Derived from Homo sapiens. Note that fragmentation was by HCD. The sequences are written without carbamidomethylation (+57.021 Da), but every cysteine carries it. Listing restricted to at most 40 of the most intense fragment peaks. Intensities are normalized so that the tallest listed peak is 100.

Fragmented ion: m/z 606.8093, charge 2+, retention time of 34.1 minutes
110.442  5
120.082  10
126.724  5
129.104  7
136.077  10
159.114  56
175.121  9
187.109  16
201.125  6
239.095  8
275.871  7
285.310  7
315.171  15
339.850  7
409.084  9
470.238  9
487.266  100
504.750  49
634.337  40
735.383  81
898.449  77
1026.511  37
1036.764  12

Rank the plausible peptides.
{"SVQYTFPNTR": "99%"}

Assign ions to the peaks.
{"F immonium": 120.082, "Y immonium": 136.077, "a2": 159.114, "y1": 175.121, "b2": 187.109, "b3": 315.171, "y4-17": 470.238, "y4": 487.266, "y8-18^2": 504.750, "y5": 634.337, "y6": 735.383, "y7": 898.449, "y8": 1026.511}

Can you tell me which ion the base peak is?
That peak, m/z 487.266, is y4: the last 4 residues (PNTR), charge 1+.

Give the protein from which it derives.
Nuclear receptor corepressor 1 (NCOR1, O75376), residues 24 to 33.

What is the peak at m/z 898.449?
m/z 898.449 is identified as y7, representing the last 7 residues (YTFPNTR), charge 1+.

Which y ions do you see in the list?
y1, y4, y5, y6, y7 and y8.